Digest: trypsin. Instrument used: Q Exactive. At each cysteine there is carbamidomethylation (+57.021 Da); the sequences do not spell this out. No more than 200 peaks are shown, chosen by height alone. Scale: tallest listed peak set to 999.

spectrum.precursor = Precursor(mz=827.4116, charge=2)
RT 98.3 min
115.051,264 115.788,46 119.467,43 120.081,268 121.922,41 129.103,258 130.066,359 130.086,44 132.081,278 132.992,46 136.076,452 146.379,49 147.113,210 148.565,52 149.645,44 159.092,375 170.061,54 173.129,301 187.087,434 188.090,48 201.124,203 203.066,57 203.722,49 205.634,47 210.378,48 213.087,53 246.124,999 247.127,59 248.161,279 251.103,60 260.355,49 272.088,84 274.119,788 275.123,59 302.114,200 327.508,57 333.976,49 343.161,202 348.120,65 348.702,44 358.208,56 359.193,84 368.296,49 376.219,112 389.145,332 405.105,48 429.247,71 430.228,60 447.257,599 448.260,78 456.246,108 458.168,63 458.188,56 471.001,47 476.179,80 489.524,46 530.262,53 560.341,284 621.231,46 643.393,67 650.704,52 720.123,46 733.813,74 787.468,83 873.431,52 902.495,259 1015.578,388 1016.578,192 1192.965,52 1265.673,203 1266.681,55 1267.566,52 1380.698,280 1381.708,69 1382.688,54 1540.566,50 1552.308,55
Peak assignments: 147.113 y1 +K; 248.161 y2 +T; 376.219 y3 +Q; 447.257 y4 +A; 560.341 y5 +I; 787.468 y7 +NL; 902.495 y8 +D; 1015.578 y9 +I; 1265.673 y11 +SY; 1380.698 y12 +D; 274.119 b2 +SW; 389.145 b3 +D; 476.179 b4 +S; 129.103 y1-H2O; 130.086 y1-NH3; 358.208 y3-H2O; 359.193 y3-NH3; 429.247 y4-H2O; 430.228 y4-NH3; 458.168 b4-H2O; 621.231 b5-H2O; 246.124 a2; 203.066 internal DS; 251.103 internal SY; 302.114 internal WD; 343.161 internal IDN; 456.246 internal IDNL; 136.076 imm Y; 159.092 imm W; 247.127 a2 isotope; 275.123 b2 isotope; 448.260 y4 isotope; 1016.578 y9 isotope; 1266.681 y11 isotope; 1381.708 y12 isotope
Proposed sequence: SWDSYIDNLIAQTK
How sure: near certain
Modified residues: none
Formula: C74H112N18O25
Theoretical neutral mass: 1652.8046 Da
Error: +2.4 ppm
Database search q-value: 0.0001